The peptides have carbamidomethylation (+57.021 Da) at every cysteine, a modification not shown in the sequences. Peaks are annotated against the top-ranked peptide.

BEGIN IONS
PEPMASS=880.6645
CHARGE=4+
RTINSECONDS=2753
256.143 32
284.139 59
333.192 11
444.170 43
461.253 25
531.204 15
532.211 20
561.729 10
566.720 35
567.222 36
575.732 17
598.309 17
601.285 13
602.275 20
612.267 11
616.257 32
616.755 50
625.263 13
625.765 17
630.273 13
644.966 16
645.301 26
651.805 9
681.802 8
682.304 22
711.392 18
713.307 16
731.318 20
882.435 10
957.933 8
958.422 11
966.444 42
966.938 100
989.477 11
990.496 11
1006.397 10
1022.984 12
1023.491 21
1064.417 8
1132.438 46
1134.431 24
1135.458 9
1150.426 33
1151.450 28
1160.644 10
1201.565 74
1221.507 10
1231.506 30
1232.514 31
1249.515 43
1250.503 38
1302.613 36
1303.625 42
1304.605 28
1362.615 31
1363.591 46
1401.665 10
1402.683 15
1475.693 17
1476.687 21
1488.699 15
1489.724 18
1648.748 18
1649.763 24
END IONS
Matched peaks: no ion series assigned
Top candidate: unassigned
Neutral mass: 3518.629 Da

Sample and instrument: The biological material was derived from Equus caballus. Sample details: material: spermatozoa (semen pellet). Digestion enzyme: trypsin. Tandem mass spectra were obtained on Q Exactive HF by means of HCD fragmentation.